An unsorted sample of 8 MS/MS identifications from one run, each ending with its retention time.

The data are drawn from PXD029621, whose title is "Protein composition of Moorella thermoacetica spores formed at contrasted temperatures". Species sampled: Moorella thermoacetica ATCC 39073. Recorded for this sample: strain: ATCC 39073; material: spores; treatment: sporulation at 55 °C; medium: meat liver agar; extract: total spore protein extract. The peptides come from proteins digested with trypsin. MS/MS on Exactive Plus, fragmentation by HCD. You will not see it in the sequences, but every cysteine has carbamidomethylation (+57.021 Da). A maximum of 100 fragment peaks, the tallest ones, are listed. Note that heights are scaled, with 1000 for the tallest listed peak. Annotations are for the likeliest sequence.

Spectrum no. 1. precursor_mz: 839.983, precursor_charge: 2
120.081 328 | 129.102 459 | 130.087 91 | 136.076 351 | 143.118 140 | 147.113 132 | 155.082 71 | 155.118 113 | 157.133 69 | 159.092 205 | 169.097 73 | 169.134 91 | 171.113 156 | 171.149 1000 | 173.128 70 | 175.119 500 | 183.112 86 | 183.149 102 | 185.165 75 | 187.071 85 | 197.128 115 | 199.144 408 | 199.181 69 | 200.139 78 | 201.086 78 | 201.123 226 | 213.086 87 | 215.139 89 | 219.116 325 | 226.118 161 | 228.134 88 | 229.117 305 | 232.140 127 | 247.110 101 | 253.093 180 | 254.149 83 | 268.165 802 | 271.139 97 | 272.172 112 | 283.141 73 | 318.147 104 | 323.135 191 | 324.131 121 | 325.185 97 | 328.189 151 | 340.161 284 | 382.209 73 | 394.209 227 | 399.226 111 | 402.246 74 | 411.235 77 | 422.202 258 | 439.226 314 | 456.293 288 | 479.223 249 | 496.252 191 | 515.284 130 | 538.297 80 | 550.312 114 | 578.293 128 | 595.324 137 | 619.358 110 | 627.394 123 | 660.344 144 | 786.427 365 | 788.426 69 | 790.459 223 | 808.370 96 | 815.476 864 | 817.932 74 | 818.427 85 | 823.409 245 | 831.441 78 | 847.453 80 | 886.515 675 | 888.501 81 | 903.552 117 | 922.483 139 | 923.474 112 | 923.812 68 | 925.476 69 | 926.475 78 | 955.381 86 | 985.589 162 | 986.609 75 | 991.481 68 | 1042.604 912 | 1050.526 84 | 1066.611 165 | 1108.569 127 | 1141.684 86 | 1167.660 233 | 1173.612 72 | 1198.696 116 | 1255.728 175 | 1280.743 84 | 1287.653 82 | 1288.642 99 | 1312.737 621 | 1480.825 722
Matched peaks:
147.113 → y1
627.394 → y6
790.459 → y7
903.552 → y8
1066.611 → y9
1167.660 → y10
1280.743 → y11
229.117 → b2
328.189 → b3
399.226 → b4
129.102 → y1-H2O
130.087 → y1-NH3
886.515 → y8-NH3
201.123 → a2
136.076 → imm. Y
Putative IDs:
1. VEVALTYIYGIGRPK (confidence 99%)
RT: 61.0 min

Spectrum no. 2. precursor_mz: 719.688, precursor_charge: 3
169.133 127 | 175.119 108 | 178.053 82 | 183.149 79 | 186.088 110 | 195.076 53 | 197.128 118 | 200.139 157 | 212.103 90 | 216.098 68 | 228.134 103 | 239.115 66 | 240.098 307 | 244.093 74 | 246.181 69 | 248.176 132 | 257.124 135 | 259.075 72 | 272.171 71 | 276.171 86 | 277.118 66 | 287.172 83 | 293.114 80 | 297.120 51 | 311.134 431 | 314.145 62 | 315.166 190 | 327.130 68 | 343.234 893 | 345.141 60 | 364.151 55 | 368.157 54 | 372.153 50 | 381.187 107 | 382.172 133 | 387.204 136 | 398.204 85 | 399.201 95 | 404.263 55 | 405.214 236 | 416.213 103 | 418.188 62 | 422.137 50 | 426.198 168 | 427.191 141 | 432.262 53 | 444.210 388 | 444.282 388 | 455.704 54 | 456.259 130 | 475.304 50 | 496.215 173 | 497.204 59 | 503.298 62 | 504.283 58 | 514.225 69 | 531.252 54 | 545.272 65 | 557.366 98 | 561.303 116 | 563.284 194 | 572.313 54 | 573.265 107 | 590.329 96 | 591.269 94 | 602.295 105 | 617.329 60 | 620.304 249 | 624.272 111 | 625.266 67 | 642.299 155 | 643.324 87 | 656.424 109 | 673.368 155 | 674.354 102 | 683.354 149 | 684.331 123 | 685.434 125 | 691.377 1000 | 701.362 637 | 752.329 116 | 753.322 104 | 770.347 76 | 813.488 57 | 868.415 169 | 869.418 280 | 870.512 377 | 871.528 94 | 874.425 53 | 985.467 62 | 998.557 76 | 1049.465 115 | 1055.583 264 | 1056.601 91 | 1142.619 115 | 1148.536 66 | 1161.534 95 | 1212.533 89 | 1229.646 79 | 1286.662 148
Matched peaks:
246.181 → y2
343.234 → y3
444.282 → y4
557.366 → y5
685.434 → y6
813.488 → y7
870.512 → y8
998.557 → y9
1055.583 → y10
1142.619 → y11
1229.646 → y12
1286.662 → y13
257.124 → b2
399.201 → b4
514.225 → b5
770.347 → b7
239.115 → b2-H2O
240.098 → b2-NH3
311.134 → b3-NH3
381.187 → b4-H2O
382.172 → b4-NH3
496.215 → b5-H2O
497.204 → b5-NH3
624.272 → b6-H2O
625.266 → b6-NH3
752.329 → b7-H2O
753.322 → b7-NH3
314.145 → internal QGQ
372.153 → internal DQQ
Putative IDs:
1. QQAADQQTGSSGQGQQLTPVK (confidence 99%)
RT: 25.1 min

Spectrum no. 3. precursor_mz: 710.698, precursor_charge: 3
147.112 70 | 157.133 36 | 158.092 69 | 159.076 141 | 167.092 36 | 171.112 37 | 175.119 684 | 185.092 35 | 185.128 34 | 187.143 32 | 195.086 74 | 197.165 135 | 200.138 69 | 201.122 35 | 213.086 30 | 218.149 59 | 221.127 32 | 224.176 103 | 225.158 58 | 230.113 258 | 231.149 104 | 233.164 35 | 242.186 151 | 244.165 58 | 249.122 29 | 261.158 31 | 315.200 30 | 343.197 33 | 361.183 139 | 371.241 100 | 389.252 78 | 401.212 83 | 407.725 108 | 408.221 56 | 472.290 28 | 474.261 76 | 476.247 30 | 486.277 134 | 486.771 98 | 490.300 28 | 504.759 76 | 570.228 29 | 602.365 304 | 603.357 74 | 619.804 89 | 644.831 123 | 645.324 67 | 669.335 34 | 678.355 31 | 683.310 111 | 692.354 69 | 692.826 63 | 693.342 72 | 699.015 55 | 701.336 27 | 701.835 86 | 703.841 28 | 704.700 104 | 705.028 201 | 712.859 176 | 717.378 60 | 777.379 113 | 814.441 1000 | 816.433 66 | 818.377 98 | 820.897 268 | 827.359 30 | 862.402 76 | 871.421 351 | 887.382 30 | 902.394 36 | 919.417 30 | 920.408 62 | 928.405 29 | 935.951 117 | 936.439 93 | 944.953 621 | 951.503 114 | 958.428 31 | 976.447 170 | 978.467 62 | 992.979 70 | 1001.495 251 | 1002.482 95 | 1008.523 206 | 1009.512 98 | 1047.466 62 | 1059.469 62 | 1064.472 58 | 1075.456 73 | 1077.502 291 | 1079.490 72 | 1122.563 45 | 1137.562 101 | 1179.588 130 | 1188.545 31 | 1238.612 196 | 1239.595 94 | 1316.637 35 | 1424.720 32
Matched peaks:
175.119 → y1
361.183 → y3
474.261 → y4
602.365 → y5
717.378 → y6
814.441 → y7
407.725 → y7++
951.503 → y8
476.247 → y8++
1008.523 → y9
504.759 → y9++
1137.562 → y10
1238.612 → y11
619.804 → y11++
669.335 → y12++
1424.720 → y13
712.859 → y13++
777.379 → y14++
820.897 → y15++
871.421 → y16++
944.953 → y17++
1001.495 → y18++
242.186 → b2
389.252 → b3
490.300 → b4
1122.563 → b10
1179.588 → b11
1316.637 → b12
158.092 → y1-NH3
862.402 → y16-H2O++
935.951 → y17-H2O++
936.439 → y17-NH3++
992.979 → y18-NH3++
224.176 → b2-H2O
225.158 → b2-NH3
371.241 → b3-H2O
472.290 → b4-H2O
704.700 → parent-H2O+++
705.028 → parent-NH3+++
157.133 → internal IA-CO
167.092 → internal GH-CO
185.092 → internal PD-CO
185.128 → internal IA
195.086 → internal GH
201.122 → internal VT
213.086 → internal PD
221.127 → internal FT-CO
233.164 → internal LF-CO
249.122 → internal FT
261.158 → internal LF
Putative IDs:
1. KLFTSESVTEGHPDKIADR (confidence 99%)
Probable co-eluting peptide: SAAITGTGSCLPER, 2+, precursor 710.35. Ions: b2 159.076, b3 230.113, b4 343.197, y3 401.212, y7 818.377, y9 976.447, y10 1077.502
RT: 31.6 min

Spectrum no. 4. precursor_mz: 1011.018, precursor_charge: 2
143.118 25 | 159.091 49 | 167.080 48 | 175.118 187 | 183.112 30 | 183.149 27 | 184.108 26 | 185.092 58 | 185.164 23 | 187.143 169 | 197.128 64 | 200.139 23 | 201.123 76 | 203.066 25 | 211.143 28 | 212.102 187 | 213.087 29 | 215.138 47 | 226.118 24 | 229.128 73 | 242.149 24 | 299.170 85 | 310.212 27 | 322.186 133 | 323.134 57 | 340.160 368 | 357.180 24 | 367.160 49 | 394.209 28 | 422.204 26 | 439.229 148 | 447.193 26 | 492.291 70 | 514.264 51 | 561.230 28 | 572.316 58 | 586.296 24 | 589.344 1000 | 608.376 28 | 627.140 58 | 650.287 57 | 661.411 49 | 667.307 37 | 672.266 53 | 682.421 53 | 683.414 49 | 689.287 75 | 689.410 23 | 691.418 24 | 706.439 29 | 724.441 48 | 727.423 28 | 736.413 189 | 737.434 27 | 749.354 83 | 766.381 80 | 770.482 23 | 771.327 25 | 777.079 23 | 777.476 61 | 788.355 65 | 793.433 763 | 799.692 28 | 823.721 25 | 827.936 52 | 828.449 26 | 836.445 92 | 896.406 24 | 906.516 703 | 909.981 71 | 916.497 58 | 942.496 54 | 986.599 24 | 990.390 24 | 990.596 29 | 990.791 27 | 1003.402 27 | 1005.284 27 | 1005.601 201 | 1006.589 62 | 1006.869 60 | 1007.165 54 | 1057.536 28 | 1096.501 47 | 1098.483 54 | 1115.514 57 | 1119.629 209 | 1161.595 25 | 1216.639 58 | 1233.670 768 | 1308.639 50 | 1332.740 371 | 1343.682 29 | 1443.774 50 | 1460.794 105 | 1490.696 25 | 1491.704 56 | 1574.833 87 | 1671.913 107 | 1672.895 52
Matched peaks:
175.118 → y1
322.186 → y2
492.291 → y4
589.344 → y5
736.413 → y6
793.433 → y7
906.516 → y8
1119.629 → y10
1233.670 → y11
1332.740 → y12
1460.794 → y13
1574.833 → y14
836.445 → y15++
909.981 → y16++
203.066 → b2
561.230 → b5
689.287 → b6
788.355 → b7
1115.514 → b10
572.316 → y5-NH3
1216.639 → y11-NH3
1443.774 → y13-NH3
827.936 → y15-NH3++
672.266 → b6-NH3
771.327 → b7-NH3
1098.483 → b10-NH3
184.108 → internal PN-CO
212.102 → internal PN
340.160 → internal PNQ
439.229 → internal PNQV
Putative IDs:
1. SDFPNQVNNVLGFPGIFR (confidence 99%)
RT: 79.7 min

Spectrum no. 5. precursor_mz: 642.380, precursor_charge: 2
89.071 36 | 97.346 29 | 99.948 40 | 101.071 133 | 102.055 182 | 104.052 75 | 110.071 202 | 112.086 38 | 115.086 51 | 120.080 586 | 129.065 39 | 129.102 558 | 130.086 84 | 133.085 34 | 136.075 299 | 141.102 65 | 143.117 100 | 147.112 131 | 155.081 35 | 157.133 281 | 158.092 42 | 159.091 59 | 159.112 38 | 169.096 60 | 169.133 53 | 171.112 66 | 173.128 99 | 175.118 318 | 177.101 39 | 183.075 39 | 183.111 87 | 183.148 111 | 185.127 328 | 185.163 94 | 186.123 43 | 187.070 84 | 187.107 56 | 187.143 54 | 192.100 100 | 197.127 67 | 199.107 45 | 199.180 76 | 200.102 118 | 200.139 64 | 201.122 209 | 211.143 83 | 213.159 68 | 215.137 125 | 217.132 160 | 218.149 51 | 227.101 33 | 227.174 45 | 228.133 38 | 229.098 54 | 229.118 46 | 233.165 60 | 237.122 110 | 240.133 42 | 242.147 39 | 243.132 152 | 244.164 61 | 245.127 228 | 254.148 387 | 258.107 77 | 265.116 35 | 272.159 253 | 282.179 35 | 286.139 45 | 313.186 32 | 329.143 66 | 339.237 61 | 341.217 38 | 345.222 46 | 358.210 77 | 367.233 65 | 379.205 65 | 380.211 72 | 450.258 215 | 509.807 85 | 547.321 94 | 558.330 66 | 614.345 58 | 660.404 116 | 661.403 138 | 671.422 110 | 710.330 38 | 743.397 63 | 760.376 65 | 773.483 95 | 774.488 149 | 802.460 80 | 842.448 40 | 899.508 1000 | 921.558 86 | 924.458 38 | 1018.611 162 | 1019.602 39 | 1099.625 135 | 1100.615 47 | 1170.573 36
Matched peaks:
175.118 → y1
345.222 → y3
558.330 → y5
671.422 → y6
802.460 → y7
899.508 → y8
450.258 → y8++
1099.625 → y10
185.127 → b2
272.159 → b3
158.092 → y1-NH3
254.148 → b3-H2O
367.233 → b4-H2O
157.133 → a2
244.164 → a3
104.052 → imm. M
112.086 → imm. R-NH3
Putative IDs:
1. ALSLPMLNVAVR (confidence 99%)
RT: 69.9 min

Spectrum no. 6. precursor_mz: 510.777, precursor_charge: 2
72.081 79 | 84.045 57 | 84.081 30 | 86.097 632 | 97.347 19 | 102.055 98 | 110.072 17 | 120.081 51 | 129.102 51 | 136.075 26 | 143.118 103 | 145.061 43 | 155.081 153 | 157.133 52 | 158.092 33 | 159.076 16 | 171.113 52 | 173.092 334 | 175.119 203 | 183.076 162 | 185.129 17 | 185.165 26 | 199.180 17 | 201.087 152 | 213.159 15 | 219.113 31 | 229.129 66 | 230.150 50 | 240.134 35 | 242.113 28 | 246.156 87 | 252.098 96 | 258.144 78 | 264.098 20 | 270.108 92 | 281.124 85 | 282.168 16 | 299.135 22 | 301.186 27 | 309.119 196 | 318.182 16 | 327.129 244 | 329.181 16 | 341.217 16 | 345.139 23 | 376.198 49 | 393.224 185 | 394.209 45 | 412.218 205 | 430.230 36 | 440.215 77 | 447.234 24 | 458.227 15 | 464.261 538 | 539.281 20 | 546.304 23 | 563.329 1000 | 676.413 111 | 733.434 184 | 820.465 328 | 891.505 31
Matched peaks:
175.119 → y1
246.156 → y2
393.224 → y3
464.261 → y4
563.329 → y5
282.168 → y5++
676.413 → y6
733.434 → y7
820.465 → y8
891.505 → y9
201.087 → b2
345.139 → b4
458.227 → b5
158.092 → y1-NH3
229.129 → y2-NH3
376.198 → y3-NH3
447.234 → y4-NH3
546.304 → y5-NH3
183.076 → b2-H2O
270.108 → b3-H2O
327.129 → b4-H2O
440.215 → b5-H2O
539.281 → b6-H2O
102.055 → a1
173.092 → a2
430.230 → a5
143.118 → internal GI-CO
145.061 → internal SG
159.076 → internal AS
171.113 → internal GI
185.165 → internal IV-CO
213.159 → internal IV
219.113 → internal AF
240.134 → internal SGI-H2O
258.144 → internal SGI
318.182 → internal VAF
329.181 → internal ASGI
341.217 → internal GIVA
72.081 → imm. V
84.045 → imm. E-H2O
86.097 → imm. L/I
120.081 → imm. F
Putative IDs:
1. EASGIVAFAR (confidence 99%)
RT: 43.7 min

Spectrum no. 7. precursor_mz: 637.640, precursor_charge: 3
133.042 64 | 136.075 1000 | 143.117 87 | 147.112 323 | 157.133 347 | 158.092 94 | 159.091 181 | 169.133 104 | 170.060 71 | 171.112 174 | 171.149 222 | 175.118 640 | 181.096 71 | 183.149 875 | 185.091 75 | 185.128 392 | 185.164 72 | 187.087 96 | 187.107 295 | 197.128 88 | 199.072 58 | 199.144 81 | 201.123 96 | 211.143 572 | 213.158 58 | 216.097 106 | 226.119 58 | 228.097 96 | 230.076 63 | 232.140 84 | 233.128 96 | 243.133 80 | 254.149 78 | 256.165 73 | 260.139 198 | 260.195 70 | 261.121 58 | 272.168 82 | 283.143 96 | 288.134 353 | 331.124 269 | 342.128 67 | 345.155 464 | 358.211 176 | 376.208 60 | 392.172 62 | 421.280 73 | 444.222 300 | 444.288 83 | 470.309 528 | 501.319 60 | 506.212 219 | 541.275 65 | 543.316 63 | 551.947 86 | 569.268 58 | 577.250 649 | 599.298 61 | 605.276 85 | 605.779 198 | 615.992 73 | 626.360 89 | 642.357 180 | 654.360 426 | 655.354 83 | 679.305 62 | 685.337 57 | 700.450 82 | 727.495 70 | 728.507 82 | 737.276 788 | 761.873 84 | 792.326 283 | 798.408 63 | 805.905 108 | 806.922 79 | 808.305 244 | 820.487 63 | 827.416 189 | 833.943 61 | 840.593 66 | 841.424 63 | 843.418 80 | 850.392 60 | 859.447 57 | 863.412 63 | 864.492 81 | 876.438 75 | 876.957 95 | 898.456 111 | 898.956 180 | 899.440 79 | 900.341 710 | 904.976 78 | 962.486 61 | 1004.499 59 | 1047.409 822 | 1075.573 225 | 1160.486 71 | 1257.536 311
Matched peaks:
175.118 → y1
232.140 → y2
392.172 → y3
506.212 → y4
577.250 → y5
737.276 → y6
900.341 → y7
1047.409 → y8
1160.486 → y9
1257.536 → y10
288.134 → b2
345.155 → b3
444.222 → b4
541.275 → b5
654.360 → b6
864.492 → b8
158.092 → y1-NH3
260.139 → a2
626.360 → a6
169.133 → internal VP-CO
183.149 → internal PI-CO
197.128 → internal VP
211.143 → internal PI
254.149 → internal GVP
358.211 → internal PIF
421.280 → internal PIPI
133.042 → imm. C(cam)
136.075 → imm. Y
159.091 → imm. W
Putative IDs:
1. TWGVPIPIFYCANCGR (confidence 99%)
RT: 79.4 min

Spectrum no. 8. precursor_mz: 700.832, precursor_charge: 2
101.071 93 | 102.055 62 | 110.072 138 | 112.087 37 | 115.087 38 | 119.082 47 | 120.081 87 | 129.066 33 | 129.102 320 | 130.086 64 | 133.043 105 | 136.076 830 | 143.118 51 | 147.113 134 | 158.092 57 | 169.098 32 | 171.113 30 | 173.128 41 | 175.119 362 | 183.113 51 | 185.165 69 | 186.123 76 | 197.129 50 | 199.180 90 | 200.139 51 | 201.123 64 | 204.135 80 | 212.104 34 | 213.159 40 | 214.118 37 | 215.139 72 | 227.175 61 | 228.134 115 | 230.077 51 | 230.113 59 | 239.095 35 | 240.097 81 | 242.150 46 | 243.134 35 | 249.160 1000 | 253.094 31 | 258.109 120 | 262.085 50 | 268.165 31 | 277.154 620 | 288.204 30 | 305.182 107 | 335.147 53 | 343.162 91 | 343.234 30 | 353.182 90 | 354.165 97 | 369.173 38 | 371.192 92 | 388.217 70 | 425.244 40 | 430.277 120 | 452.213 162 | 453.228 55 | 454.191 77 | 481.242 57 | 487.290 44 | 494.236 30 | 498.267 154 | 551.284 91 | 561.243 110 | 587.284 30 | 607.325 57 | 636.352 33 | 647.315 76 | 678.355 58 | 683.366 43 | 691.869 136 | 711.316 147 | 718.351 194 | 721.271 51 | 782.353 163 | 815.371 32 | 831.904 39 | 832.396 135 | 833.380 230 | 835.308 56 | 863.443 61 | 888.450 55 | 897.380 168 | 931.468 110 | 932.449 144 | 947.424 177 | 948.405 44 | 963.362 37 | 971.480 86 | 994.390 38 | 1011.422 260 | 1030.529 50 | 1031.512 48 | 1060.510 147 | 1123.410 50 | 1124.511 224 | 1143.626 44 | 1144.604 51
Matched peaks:
147.113 → y1
204.135 → y2
305.182 → y3
452.213 → y4
551.284 → y5
711.316 → y6
782.353 → y7
897.380 → y8
1011.422 → y9
1124.511 → y10
277.154 → b2
129.102 → y1-H2O
130.086 → y1-NH3
186.123 → y2-H2O
388.217 → y4-CH4SO
487.290 → y5-CH4SO
647.315 → y6-CH4SO
718.351 → y7-CH4SO
833.380 → y8-CH4SO
947.424 → y9-CH4SO
994.390 → y9-NH3
1060.510 → y10-CH4SO
249.160 → a2
343.162 → internal LND
133.043 → imm. C(cam)
136.076 → imm. Y
Putative IDs:
1. YLLNDACVM(ox)TGK (confidence 99%)
Probable co-eluting peptide: HDIAGLAAGGLCQNCPECR, 3+, precursor 700.31. Ions: y1 175.119, b2 253.094, y2 335.147, b5 494.236, y4 561.243, b7 678.355, y5 721.271, y8 1123.410
RT: 40.3 min